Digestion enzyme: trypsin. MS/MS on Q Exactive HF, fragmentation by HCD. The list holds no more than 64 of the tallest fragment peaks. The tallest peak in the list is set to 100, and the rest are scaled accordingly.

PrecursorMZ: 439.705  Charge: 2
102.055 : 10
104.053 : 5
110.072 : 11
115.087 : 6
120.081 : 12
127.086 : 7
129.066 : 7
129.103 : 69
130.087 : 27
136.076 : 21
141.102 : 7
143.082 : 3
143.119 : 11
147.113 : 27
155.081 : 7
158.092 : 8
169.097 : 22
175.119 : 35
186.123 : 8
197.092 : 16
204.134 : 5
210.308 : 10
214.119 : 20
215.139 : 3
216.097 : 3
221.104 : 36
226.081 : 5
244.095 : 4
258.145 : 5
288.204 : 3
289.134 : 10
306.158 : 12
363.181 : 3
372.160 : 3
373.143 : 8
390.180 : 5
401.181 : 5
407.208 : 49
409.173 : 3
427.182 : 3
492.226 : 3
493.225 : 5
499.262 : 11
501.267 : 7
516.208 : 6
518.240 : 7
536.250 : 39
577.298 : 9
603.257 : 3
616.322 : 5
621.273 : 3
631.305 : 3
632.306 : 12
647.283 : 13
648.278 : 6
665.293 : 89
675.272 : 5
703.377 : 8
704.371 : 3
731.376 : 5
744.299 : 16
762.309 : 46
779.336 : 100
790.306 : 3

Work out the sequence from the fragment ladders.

For the precursor at m/z 439.705 in charge state 2+, the neutral mass is 877.395 Da.

In the y series, reading runs from the C-terminus and begins at water plus a proton (19.018):
y1 175.119: +156.101 = R
y2 306.158: +131.039 = M
y3 407.208: +101.050 = T
y4 536.250: +129.042 = E
y5 665.293: +129.043 = E
y6 779.336: +114.043 = N
From the final y ion to the whole peptide (MH+): 99.07 = V

Peptide match VNEETMR; calc. mass 877.396 Da.

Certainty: very high, 99%
Fragment annotation:
mz,ion
779.336,y(6)
665.293,y(5)
407.208,y(3)
762.309,y(6)-NH3
536.250,y(4)
175.119,y(1)
214.119,b(2)
197.092,b(2)-NH3
647.283,y(5)-H2O
306.158,y(2)
102.055,imm. E
289.134,y(2)-NH3
186.123,a(2)
158.092,y(1)-NH3
518.240,y(4)-H2O
390.180,y(3)-NH3
226.081,NE-H2O internal
104.053,imm. M
244.095,NE internal
216.097,NE-CO internal